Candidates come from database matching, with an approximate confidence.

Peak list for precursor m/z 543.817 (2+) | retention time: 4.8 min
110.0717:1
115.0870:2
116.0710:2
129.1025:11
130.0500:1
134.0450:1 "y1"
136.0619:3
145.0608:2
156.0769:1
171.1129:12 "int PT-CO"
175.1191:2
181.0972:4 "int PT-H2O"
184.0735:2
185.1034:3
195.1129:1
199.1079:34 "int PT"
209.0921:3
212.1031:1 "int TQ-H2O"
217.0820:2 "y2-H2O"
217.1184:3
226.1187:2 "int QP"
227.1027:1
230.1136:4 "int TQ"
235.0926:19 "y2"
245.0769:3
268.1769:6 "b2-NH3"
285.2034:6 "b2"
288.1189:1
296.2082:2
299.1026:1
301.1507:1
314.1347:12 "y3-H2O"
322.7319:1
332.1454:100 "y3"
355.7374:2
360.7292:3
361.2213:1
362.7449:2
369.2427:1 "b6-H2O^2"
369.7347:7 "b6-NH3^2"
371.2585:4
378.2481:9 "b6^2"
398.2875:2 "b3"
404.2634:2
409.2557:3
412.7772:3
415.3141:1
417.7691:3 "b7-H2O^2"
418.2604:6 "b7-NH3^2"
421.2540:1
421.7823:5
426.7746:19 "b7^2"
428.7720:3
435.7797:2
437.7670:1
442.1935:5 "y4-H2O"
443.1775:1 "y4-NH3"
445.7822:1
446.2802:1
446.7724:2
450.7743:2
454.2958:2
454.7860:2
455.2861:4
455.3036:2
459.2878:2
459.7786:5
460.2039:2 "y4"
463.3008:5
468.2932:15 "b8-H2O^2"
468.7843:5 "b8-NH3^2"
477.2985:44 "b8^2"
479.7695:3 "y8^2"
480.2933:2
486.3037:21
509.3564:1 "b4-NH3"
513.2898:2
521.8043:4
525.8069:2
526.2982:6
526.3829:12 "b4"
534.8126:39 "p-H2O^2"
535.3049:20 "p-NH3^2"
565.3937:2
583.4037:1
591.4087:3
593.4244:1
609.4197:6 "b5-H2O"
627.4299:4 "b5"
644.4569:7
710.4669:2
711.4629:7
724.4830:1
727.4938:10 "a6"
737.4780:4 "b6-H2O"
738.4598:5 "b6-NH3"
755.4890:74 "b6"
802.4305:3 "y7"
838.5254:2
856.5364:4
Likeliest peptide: KRLKTQPTD
Confidence: very high
PTMs: none; Chemical formula: C46H83N15O15; Theoretical neutral mass: 1085.6193 Da; Intensity explained: 74%; Backbone bonds with an ion: 8 of 8; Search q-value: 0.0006; Protein match: Acyl-CoA-binding protein (Dbi, P31786); Residues: 14-22; Measured neutral mass: 1085.619 Da; Residues the ladder does not order: none

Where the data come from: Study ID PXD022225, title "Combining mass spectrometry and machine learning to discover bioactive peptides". The specimen is from Mus musculus. The analysis was done without digesting the sample with a protease. Fragmentation used: HCD.